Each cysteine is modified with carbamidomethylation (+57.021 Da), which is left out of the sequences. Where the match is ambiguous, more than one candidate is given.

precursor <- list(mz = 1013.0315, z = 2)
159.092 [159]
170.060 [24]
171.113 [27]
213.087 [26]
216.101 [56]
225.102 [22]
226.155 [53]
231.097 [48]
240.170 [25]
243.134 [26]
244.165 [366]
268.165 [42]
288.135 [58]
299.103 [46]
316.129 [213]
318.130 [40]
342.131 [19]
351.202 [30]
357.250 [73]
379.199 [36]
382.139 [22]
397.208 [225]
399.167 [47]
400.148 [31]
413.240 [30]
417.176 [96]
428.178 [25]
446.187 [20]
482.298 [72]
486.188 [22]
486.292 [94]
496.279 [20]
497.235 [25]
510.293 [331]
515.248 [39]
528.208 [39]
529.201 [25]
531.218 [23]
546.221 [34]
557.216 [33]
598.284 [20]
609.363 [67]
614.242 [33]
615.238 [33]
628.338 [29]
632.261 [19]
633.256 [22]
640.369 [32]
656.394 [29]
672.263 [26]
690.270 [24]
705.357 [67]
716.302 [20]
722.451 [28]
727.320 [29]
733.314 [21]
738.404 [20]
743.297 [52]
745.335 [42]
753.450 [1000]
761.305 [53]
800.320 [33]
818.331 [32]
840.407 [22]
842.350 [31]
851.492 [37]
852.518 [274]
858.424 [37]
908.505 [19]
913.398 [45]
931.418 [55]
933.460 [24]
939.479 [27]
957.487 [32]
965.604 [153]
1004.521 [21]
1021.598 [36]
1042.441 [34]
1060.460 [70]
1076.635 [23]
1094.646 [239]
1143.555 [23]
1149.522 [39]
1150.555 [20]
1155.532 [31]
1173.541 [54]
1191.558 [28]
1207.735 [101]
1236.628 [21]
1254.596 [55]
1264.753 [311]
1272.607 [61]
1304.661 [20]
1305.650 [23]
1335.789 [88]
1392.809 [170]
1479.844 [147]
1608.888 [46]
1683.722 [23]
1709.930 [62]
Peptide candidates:
1. WETESGAGLEIVPGIEIPK: 0.99
Chemical formula: C92H145N21O30 | Theoretical neutral mass: 2024.0466 Da | Matched intensity: 78% | Bonds covered: 15 of 18 | Protein match: Cytochrome oxidase d subunit I (cydA, O67370) | Position in protein: 261-279 | Measured neutral mass: 2024.048 Da
Interpreted peaks: {"y2 +PK": 244.165, "y3 +I": 357.250, "y4 +E": 486.292, "y6 +GI": 656.394, "y7 +P": 753.450, "y8 +V": 852.518, "y9 +I": 965.604, "y10 +E": 1094.646, "y11 +L": 1207.735, "y12 +G": 1264.753, "y13 +A": 1335.789, "y14 +G": 1392.809, "y15 +S": 1479.844, "y16 +E": 1608.888, "y17 +T": 1709.930, "b2 +WE": 316.129, "b3 +T": 417.176, "b4 +E": 546.221, "b5 +S": 633.256, "b6 +G": 690.270, "b7 +A": 761.305, "b8 +G": 818.331, "b9 +L": 931.418, "b10 +E": 1060.460, "b11 +I": 1173.541, "b12 +V": 1272.607, "y2-H2O": 226.155, "y10-H2O": 1076.635, "b3-H2O": 399.167, "b4-H2O": 528.208, "b5-H2O": 615.238, "b6-H2O": 672.263, "b7-H2O": 743.297, "b8-H2O": 800.320, "b9-H2O": 913.398, "b10-H2O": 1042.441, "b11-H2O": 1155.532, "b12-H2O": 1254.596, "a2": 288.135, "a7": 733.314, "precursor-NH3++": 1004.521, "int. GL": 171.113, "int. ET-H2O": 213.087, "int. ET": 231.097, "int. LE": 243.134, "int. PGI": 268.165, "int. TES": 318.130, "int. PGIE": 397.208, "int. GLEI": 413.240, "int. PGIEI": 510.293, "Imm-W": 159.092}

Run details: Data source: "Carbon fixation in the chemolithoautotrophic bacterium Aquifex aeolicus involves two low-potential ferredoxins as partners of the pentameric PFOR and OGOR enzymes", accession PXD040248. Sample source (organism): Aquifex aeolicus. Recorded for this sample: strain: VF5; material: cells; medium: SME mineral medium with thiosulfate under H2/CO2; time: late exponential phase; extract: total protein extract (5% SDS), S-Trap digestion. Proteins were proteolysed with trypsin. MS instrument: Q Exactive | fragmentation: HCD.